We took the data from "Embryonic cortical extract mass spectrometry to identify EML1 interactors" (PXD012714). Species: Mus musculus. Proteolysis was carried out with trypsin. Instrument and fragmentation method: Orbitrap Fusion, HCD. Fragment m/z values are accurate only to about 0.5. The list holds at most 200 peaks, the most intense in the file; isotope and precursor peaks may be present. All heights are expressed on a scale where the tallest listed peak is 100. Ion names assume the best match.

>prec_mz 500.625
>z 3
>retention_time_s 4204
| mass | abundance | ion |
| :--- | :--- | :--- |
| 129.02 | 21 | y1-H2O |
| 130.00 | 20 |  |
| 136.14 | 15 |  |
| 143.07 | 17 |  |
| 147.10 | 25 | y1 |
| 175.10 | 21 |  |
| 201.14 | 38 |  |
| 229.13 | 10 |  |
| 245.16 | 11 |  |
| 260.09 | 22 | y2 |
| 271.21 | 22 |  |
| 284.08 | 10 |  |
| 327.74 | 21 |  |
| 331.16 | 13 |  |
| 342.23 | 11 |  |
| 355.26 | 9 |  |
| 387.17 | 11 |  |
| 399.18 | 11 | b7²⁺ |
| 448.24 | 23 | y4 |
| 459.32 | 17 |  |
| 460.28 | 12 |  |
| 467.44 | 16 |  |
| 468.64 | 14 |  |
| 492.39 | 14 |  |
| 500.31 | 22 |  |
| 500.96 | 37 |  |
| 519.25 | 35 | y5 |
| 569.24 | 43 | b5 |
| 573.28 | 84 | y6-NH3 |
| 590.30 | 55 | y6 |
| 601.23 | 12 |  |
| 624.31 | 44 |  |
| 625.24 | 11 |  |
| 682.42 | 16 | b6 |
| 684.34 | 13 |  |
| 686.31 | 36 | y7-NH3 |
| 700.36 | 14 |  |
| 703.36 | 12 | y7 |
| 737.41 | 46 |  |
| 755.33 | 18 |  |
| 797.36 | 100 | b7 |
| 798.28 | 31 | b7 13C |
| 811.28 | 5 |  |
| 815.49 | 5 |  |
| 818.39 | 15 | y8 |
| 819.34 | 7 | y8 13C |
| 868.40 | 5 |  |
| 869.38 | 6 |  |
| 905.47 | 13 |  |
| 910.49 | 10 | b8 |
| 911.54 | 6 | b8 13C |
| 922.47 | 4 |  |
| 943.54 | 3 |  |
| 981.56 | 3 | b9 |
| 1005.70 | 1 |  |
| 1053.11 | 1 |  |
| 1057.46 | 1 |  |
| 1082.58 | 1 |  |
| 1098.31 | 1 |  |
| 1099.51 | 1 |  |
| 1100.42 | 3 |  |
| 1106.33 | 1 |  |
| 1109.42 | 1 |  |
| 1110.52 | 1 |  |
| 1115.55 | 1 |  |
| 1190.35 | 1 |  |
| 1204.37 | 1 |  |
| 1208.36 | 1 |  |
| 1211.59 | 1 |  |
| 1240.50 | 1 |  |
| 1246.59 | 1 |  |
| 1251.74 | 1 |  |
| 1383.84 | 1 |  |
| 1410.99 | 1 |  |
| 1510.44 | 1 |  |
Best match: LAREVLDIAAGMIK
How sure: secure
PTMs: none; Elemental formula: C66H118N18O19S; Calculated monoisotopic mass: 1498.8541 Da; Matched intensity: 49%; Bond coverage: 8 of 13; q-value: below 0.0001; Order not fixed by the main ion series: L1-V5, G11-M12